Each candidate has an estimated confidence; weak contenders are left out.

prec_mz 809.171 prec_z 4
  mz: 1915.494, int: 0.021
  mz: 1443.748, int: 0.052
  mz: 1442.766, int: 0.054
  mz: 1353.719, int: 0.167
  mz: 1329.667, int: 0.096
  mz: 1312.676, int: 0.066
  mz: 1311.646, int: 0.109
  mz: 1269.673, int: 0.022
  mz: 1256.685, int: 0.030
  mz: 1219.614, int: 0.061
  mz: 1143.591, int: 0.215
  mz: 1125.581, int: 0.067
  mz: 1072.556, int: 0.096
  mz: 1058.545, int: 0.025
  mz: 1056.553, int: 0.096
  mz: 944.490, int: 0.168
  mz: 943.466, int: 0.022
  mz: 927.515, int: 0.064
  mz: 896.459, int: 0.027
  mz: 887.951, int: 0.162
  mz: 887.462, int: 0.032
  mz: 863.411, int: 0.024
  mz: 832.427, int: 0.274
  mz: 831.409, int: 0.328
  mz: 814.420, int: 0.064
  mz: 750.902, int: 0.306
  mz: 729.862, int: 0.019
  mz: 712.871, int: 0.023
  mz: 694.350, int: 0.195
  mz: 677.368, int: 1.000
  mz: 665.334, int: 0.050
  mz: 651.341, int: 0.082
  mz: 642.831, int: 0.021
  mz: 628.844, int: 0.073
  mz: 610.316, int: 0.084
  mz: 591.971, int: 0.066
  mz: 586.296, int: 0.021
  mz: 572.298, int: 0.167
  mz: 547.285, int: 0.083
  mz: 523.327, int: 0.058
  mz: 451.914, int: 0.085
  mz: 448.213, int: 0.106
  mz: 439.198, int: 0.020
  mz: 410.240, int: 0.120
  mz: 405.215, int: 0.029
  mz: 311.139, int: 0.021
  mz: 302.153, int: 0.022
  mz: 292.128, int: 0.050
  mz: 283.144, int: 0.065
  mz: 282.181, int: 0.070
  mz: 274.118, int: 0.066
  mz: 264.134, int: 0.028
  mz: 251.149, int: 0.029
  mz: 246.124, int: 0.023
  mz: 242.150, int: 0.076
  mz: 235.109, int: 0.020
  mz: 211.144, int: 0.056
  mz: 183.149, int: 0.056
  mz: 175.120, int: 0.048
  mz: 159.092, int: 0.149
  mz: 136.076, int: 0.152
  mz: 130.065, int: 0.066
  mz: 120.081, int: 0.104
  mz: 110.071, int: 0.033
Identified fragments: 677.368: b6; 831.409: y7; 750.902: y13²⁺; 832.427: y14²⁺; 1143.591: b10; 694.350: y6; 944.490: y8; 572.298: b10²⁺; 1353.719: y12; 887.951: y15-NH3²⁺; 136.076: Imm-Y; 159.092: Imm-W; 410.240: PLAQ internal; 1311.646: b11-H2O; 448.213: y4; 120.081: Imm-F; 1072.556: y9; 1329.667: b11; 1056.553: b9; 451.914: y12³⁺; 547.285: y5; 242.150: LQ internal; 628.844: y11²⁺; 282.181: PLA internal; 1125.581: b10-H2O; 274.118: SW internal; 283.144: YF-CO internal; 927.515: b8; 814.420: b7; 523.327: PLAQI internal; 211.144: PL internal; 183.149: PL-CO internal; 1442.766: b12; 665.334: b11²⁺; 292.128: QY internal; 175.120: y1; 110.071: Imm-H; 887.462: y15-H2O²⁺; 1256.685: y11; 405.215: LQY internal; 251.149: LH internal; 264.134: QY-CO internal; 896.459: y15²⁺; 712.871: b12-H2O²⁺; 246.124: SW-CO internal; 302.153: b3; 311.139: YF internal; 439.198: QYF internal
Match: IGMYVLHLESWLQYFPLAQIHFVSGER [near certain, 99%]
Modifications: none | Calculated monoisotopic mass: 3232.6532 Da | Intensity explained: 89% | Bond coverage: 19 of 26 | Order taken from the database: I1-M3, Y4-L6, L17-A18, S24-E26

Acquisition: Sample source (organism): Homo sapiens. Protease: trypsin. Fragmentation used: HCD.